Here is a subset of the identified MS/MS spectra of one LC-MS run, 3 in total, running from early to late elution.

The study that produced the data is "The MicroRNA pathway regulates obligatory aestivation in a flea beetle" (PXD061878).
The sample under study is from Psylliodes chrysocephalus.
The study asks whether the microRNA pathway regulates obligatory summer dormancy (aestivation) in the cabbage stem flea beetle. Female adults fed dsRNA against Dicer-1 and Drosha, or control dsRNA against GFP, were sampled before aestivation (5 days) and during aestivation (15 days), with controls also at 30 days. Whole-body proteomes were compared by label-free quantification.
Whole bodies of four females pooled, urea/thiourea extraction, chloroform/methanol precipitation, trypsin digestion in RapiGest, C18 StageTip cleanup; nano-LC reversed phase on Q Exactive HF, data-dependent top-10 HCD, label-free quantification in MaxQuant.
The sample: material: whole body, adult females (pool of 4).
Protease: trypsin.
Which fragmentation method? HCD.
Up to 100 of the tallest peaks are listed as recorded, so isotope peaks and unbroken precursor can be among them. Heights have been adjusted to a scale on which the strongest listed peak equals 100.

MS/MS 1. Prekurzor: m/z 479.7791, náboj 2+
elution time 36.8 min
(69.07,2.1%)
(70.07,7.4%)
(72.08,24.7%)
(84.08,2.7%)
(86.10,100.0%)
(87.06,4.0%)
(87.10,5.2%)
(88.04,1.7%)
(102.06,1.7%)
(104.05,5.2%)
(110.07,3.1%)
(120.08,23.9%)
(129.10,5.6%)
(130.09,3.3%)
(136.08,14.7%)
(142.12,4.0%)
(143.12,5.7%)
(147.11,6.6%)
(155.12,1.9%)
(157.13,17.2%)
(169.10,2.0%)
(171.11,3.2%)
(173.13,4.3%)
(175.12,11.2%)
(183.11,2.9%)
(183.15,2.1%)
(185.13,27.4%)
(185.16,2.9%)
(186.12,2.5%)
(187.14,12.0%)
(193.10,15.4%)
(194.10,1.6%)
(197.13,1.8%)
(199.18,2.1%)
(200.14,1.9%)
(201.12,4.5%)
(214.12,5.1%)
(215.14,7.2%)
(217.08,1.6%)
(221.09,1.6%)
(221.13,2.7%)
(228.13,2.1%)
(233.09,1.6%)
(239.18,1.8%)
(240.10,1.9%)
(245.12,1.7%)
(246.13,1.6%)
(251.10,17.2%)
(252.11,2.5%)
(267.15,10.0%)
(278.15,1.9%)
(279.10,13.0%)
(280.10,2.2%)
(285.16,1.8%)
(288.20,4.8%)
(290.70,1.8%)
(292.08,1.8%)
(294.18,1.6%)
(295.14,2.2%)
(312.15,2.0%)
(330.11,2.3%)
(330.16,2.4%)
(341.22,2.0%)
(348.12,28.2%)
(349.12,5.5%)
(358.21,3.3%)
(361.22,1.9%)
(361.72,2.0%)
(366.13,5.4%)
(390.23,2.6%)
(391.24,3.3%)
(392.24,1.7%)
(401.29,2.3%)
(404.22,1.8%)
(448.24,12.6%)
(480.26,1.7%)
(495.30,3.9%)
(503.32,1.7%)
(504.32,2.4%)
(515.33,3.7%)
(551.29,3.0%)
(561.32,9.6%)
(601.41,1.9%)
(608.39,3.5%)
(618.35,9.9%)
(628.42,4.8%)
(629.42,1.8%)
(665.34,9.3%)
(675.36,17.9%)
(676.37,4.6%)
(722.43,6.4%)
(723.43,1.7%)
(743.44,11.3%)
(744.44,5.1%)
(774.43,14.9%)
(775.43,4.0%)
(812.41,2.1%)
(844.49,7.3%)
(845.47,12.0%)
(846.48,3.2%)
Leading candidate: IAVNIC[+57.0215]IR (99%)
Modifications: carbamidomethylation on C6; Calculated monoisotopic mass: 957.5430 Da; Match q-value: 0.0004; Order not shown by the fragments: I5-C6
Matched peaks: imm V (72.08), imm L/I (86.10), imm N (87.06), imm L/I iso1 (87.10), a2 (157.13), y1 (175.12), b2 (185.13), internal AVN (285.16), y2 (288.20), y4 (561.32), y5 (675.36), y5 iso1 (676.37), y6 (774.43), y6 iso1 (775.43), y7 (845.47), y7 iso1 (846.48)

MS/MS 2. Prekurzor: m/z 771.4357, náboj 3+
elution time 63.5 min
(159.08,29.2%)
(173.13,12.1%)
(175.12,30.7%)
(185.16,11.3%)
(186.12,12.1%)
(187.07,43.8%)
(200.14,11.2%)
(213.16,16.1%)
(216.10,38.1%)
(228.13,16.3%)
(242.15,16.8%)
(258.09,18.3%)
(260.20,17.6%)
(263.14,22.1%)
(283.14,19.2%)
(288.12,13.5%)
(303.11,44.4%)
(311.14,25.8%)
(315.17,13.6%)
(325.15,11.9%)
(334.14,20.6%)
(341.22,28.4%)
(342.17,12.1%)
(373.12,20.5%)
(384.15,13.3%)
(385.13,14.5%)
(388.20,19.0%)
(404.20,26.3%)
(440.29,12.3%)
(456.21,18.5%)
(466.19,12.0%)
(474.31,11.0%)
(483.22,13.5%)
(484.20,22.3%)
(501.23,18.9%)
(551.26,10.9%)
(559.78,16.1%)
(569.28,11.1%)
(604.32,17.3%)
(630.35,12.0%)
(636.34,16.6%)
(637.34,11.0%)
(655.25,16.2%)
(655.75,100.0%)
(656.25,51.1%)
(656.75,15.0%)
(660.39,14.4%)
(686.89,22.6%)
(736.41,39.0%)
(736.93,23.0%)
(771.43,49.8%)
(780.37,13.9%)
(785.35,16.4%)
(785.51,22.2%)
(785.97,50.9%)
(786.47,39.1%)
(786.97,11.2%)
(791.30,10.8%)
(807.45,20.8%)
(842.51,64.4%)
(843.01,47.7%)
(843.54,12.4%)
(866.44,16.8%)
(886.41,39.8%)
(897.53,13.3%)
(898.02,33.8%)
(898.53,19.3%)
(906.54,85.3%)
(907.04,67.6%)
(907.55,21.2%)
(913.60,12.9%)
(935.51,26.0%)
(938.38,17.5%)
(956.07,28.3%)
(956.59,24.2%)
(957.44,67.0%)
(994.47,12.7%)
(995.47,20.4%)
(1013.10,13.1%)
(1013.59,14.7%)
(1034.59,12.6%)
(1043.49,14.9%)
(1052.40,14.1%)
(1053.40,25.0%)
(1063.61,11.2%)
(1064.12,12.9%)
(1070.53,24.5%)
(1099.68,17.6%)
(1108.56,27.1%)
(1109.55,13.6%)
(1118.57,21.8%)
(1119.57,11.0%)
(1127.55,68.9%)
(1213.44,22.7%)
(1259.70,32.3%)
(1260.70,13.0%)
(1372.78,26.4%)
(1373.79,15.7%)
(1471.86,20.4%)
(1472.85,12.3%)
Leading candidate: GETNVQLVVLC[+57.0215]ADKPTLTLLK (99%)
Modifications: carbamidomethylation on C11; Calculated monoisotopic mass: 2311.2821 Da; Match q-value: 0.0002; Order not shown by the fragments: G1-E2, A12-D13, P15-L19, L20-K21
Matched peaks: a2 (159.08), b2 (187.07), y2 (260.20), b3 (288.12), internal TNV (315.17), internal VQL (341.22), b4-H2O (384.15), b4-NH3 (385.13), internal VQLV (440.29), b5-H2O (483.22), b5-NH3 (484.20), b5 (501.23), y11^2 (630.35), y12^2 (686.89), precursor^3 (771.43), y7 (785.51), y14^2 (785.97), y14^2 iso1 (786.47), y14^2 iso2 (786.97), y15^2 (842.51), y15^2 iso1 (843.01), y16-H2O^2 (897.53), y16-NH3^2 (898.02), y16-NH3^2 iso1 (898.53), y16^2 (906.54), y16^2 iso1 (907.04), y8 (913.60), y17^2 (956.07), y18^2 (1013.10), y18^2 iso1 (1013.59), y19^2 (1063.61), y19^2 iso1 (1064.12), y10 (1099.68), y11 (1259.70), y11 iso1 (1260.70), y12 (1372.78), y12 iso1 (1373.79), y13 (1471.86), y13 iso1 (1472.85)

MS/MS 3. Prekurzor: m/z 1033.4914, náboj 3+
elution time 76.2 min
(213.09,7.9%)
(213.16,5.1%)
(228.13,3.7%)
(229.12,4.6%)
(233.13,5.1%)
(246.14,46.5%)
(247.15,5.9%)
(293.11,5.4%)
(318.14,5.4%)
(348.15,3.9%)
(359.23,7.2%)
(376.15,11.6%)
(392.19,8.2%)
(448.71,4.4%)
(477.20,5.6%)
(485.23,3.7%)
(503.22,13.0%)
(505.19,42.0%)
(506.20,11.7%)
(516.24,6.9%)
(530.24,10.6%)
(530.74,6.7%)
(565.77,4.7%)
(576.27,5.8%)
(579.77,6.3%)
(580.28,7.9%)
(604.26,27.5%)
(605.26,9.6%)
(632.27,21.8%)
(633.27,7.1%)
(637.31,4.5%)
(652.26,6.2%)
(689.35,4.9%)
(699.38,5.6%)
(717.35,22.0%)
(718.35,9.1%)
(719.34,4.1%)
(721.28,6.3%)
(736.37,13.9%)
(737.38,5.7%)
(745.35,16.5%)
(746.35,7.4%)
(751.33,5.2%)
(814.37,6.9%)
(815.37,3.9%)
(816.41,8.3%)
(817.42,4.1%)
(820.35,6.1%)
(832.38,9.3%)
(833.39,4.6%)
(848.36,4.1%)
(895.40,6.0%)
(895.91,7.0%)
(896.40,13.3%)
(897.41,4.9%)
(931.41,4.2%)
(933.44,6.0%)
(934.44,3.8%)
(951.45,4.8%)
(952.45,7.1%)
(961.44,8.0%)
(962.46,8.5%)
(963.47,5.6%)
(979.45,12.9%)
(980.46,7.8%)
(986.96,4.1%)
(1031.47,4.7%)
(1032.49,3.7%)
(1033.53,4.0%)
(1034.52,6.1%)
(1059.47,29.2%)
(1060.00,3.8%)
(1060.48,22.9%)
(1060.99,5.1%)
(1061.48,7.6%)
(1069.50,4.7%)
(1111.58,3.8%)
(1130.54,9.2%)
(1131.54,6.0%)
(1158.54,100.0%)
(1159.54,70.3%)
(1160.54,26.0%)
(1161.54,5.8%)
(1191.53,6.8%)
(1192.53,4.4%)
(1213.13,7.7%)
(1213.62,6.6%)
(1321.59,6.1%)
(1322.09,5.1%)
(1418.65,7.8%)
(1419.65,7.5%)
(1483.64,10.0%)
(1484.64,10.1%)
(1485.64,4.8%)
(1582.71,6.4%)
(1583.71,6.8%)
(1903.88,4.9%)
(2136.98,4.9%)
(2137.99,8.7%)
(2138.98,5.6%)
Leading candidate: VQQSHGVC[+57.0215]YVPYGGQELSFPDYEVLVQ (99%)
Modifications: carbamidomethylation on C8; Calculated monoisotopic mass: 3097.4491 Da; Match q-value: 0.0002; Order not shown by the fragments: V1-Q2, Q3-H5, P11-Y12, G13-E16, L17-F19, P20-V24, V26-Q27
Matched peaks: b2 (228.13), y2-NH3 (229.12), y2 (246.14), y2 iso1 (247.15), internal PYG (318.14), y3 (359.23), internal PDY (376.15), b8^2 (448.71), internal PYGGQ (503.22), internal PDYE (505.19), internal PDYE iso1 (506.20), b9^2 (530.24), b9^2 iso1 (530.74), b10^2 (579.77), b5 (580.28), internal PDYEV (604.26), internal PDYEV iso1 (605.26), internal PYGGQE (632.27), internal PYGGQE iso1 (633.27), b6 (637.31), internal PDYEVL (717.35), internal PDYEVL iso1 (718.35), b7-NH3 (719.34), b7 (736.37), b7 iso1 (737.38), b16^2 (895.40), b16^2 iso1 (895.91), b8 (896.40), b8 iso1 (897.41), a9 (1031.47), b9 (1059.47), b9 iso1 (1060.48), b9 iso2 (1061.48), a10 (1130.54), a10 iso1 (1131.54), b10 (1158.54), b10 iso1 (1159.54), b10 iso2 (1160.54), b10 iso3 (1161.54), b12 (1418.65), b12 iso1 (1419.65), b19 (2136.98), b19 iso1 (2137.99), b19 iso2 (2138.98)